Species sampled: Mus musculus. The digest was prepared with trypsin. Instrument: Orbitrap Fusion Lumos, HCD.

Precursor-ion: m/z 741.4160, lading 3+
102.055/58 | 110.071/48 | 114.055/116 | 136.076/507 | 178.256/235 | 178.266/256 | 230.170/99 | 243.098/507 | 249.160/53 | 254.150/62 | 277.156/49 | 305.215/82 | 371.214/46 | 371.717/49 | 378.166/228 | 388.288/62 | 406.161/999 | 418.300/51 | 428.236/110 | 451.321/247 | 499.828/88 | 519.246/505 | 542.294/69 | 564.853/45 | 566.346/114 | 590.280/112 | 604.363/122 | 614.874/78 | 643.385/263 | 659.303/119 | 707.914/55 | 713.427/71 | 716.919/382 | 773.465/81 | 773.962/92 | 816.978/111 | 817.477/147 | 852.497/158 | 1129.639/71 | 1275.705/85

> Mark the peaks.
ion	m/z
immonium E	102.055
b1	114.055
immonium Y	136.076
b2	243.098
int YL-28	249.160
int YL	277.156
cleaved tag	305.215
a3	378.166
b3	406.161
y1	451.321
y3^2	499.828
b4	519.246
y2	566.346
b5	590.280
y5^2	614.874
y6^2	643.385
b6-18	659.303
y7-18^2	707.914
y7^2	716.919
y8^2	773.465
y8^2 13C	773.962
y9^2	816.978
y9^2 13C	817.477
y10^2	852.497

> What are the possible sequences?
(ac)-AEYLASIFGTEK(tmtpro)DK(tmtpro) - 0.99

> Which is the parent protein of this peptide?
Splicing factor U2AF 35 kDa subunit (U2af1, Q9D883), residues 2 to 15; the same sequence is also encoded elsewhere (other genes: 2).

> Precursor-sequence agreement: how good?
Calculation gives m/z 741.4115, hence an error of +6.0 ppm.

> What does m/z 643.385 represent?
The signal at m/z 643.385 is annotated y6^2: the last 6 residues (GTEKDK), charge 2+.

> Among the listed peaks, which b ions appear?
b1, b2, b3, b4 and b5.